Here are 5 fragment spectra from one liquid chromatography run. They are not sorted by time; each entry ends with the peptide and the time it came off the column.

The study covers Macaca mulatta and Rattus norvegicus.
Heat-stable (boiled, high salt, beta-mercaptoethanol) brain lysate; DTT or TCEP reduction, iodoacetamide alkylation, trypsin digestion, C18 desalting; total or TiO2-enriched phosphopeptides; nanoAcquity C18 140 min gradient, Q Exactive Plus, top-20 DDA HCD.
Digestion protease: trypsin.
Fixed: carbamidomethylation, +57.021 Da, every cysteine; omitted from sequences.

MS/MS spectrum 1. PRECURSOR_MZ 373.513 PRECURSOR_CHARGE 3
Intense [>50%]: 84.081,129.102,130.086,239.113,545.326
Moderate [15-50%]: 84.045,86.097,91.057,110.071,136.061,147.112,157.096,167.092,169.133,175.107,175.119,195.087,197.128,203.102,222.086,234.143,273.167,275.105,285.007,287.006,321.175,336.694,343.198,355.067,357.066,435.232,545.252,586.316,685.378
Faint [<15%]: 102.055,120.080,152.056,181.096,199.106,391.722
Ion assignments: {"147.112": "y1 +K", "234.143": "y2 +S", "321.175": "y3 +S", "239.113": "b2 +TH", "435.232": "b4 +PV", "129.102": "y1-H2O", "130.086": "y1-NH3", "586.316": "y6-H3PO4", "685.378": "y7-H3PO4", "343.198": "y7-H3PO4^2", "391.722": "y8-H3PO4^2", "84.081": "imm. K-NH3", "110.071": "imm. H"}
Shortlist:
- THPVVS(ph)PSSK (98%)
Retention time: 33.9 min

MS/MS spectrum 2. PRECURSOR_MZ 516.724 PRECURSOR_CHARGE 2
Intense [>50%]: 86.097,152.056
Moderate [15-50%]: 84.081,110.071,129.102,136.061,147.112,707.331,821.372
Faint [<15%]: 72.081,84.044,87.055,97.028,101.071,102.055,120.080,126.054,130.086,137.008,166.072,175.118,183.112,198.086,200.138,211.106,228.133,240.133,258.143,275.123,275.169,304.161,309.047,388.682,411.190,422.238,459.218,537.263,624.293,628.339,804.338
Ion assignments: {"147.112": "y1 +K", "275.169": "y2 +Q", "422.238": "y3 +F", "537.263": "y4 +D", "624.293": "y5 +S", "228.133": "b2 +LN", "129.102": "y1-H2O", "130.086": "y1-NH3", "258.143": "y2-NH3", "707.331": "y6-H3PO4", "821.372": "y7-H3PO4", "411.190": "y7-H3PO4^2", "211.106": "b2-NH3", "200.138": "a2", "84.044": "imm. Q-NH3", "84.081": "imm. K-NH3", "86.097": "imm. L/I", "87.055": "imm. N", "101.071": "imm. Q", "120.080": "imm. F"}
Shortlist:
- LNT(ph)SDFQK (95%)
Retention time: 46.9 min

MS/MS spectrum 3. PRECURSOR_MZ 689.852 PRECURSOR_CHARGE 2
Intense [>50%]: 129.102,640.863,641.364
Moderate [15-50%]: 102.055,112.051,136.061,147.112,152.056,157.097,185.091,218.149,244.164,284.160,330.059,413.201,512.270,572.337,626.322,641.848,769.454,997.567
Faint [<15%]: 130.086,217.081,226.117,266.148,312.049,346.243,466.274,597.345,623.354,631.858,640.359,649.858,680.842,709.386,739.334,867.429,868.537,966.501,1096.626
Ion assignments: {"147.112": "y1 +K", "218.149": "y2 +A", "346.243": "y3 +K", "572.337": "y5 +PE", "739.334": "y6 +S(ph)", "867.429": "y7 +K", "966.501": "y8 +V", "185.091": "b2 +SP", "284.160": "b3 +V", "413.201": "b4 +E", "512.270": "b5 +V", "640.359": "b6 +K", "129.102": "y1-H2O", "130.086": "y1-NH3", "641.364": "y6-H3PO4", "769.454": "y7-H3PO4", "997.567": "y9-H3PO4", "1096.626": "y10-H3PO4", "597.345": "y11-H3PO4^2", "266.148": "b3-H2O", "709.386": "b7-H3PO4", "157.097": "a2", "640.863": "precursor-H3PO4^2", "680.842": "precursor-H2O^2", "102.055": "imm. E"}
Shortlist:
- SPVEVKS(ph)PEKAK (99%)
Retention time: 36.8 min

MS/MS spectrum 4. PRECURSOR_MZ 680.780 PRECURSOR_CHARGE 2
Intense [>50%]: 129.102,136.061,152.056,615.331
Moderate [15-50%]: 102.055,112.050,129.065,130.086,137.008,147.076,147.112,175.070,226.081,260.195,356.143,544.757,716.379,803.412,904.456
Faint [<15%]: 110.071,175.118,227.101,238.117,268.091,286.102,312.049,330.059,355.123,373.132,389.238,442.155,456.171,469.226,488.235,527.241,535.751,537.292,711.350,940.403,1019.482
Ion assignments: {"147.112": "y1 +K", "260.195": "y2 +L", "389.238": "y3 +E", "615.331": "y5 +PE", "716.379": "y6 +T", "803.412": "y7 +S", "904.456": "y8 +T", "1019.482": "y9 +D", "175.070": "b2 +SS", "129.102": "y1-H2O", "130.086": "y1-NH3", "544.757": "y10-H3PO4^2", "147.076": "a2", "227.101": "int(PE)", "356.143": "int(PEE)", "469.226": "int(PEEL)", "102.055": "imm. E"}
Shortlist:
- SSS(ph)DTSTPEELK (95%)
Retention time: 47.9 min

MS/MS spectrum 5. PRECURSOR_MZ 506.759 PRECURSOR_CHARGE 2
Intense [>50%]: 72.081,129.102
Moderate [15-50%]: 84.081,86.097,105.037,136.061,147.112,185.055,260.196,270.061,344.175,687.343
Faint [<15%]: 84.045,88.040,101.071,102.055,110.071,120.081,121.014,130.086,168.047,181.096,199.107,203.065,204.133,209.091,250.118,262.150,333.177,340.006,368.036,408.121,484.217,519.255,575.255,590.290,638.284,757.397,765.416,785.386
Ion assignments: {"147.112": "y1 +K", "204.133": "y2 +G", "333.177": "y3 +E", "519.255": "y4 +W", "590.290": "y5 +A", "687.343": "y6 +P", "344.175": "y6^2", "129.102": "y1-H2O", "130.086": "y1-NH3", "209.091": "b2-H2O", "102.055": "a1", "199.107": "a2", "484.217": "int(PAWE)", "72.081": "imm. V", "84.045": "imm. E-H2O", "84.081": "imm. K-NH3"}
Shortlist:
- EPVPAWEGK (99%)
Retention time: 69.3 min